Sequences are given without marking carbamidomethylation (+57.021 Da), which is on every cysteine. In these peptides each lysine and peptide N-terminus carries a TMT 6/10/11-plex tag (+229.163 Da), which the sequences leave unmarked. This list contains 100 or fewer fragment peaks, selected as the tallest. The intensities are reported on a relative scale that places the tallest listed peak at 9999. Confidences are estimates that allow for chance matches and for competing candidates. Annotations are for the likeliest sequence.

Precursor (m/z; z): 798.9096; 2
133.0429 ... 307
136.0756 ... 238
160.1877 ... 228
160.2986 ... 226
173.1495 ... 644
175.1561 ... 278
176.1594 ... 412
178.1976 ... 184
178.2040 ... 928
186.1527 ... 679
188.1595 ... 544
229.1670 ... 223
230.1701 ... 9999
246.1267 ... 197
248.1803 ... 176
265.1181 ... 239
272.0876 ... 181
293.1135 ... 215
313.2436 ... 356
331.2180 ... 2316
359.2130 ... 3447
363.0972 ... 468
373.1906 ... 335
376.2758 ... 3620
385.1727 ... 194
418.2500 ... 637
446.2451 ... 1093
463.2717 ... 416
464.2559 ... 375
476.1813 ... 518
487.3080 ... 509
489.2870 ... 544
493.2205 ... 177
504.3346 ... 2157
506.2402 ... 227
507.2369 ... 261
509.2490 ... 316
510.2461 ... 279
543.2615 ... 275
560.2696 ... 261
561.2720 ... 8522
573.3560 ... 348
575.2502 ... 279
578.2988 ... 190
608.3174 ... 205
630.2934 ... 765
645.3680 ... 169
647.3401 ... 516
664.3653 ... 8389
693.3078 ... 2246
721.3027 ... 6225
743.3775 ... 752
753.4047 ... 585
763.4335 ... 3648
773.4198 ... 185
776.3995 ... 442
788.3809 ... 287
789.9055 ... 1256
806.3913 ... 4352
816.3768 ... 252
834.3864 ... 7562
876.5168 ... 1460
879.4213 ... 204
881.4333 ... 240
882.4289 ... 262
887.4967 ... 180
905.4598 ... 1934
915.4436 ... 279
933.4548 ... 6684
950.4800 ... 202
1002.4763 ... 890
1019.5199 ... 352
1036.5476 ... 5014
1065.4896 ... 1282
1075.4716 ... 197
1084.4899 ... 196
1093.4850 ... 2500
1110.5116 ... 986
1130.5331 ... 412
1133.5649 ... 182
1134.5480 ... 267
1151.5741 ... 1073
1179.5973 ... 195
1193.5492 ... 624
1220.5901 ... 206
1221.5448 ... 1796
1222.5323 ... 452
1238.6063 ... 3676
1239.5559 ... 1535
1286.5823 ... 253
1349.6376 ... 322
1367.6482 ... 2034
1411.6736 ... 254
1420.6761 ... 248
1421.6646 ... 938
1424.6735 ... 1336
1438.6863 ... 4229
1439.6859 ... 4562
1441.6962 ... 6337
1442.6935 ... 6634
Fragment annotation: 376.2758 -> y1, 504.3346 -> y2, 664.3653 -> y3, 763.4335 -> y4, 876.5168 -> y5, 1036.5476 -> y6, 1151.5741 -> y7, 1238.6063 -> y8, 359.2130 -> b1, 446.2451 -> b2, 561.2720 -> b3, 721.3027 -> b4, 834.3864 -> b5, 933.4548 -> b6, 1093.4850 -> b7, 1221.5448 -> b8, 487.3080 -> y2-NH3, 647.3401 -> y3-NH3, 1019.5199 -> y6-NH3, 1133.5649 -> y7-H2O, 1134.5480 -> y7-NH3, 1220.5901 -> y8-H2O, 543.2615 -> b3-H2O, 816.3768 -> b5-H2O, 915.4436 -> b6-H2O, 1075.4716 -> b7-H2O, 331.2180 -> a1, 418.2500 -> a2, 693.3078 -> a4, 806.3913 -> a5, 905.4598 -> a6, 1065.4896 -> a7, 1193.5492 -> a8, 789.9055 -> precursor-H2O++, 363.0972 -> SDC internal, 373.1906 -> CLV internal, 476.1813 -> SDCL internal, 133.0429 -> immonium C(cam), 230.1701 -> whole tag
Best match: ESDCLVCQK
Posterior probability: 99%
PTMs: only the fixed ones | Molecular formula: C60[13C]8H115N15[15N]2O22S2 | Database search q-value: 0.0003 | Protein's organism: Mus musculus | Precursor neutral mass: 1595.805 Da | Residues the ladder does not order: none

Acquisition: Material from Mus musculus was analysed. Sample details: run type: fraction series; material: liver; genotype: Hlcs floxed; time: 24 h fasted; tmt mix: eGFP-injected control and iCre-injected Hlcs liver knockout; fraction: 18. Protein cleavage by trypsin. Precursors were fragmented using HCD; instrument: Orbitrap Fusion Lumos.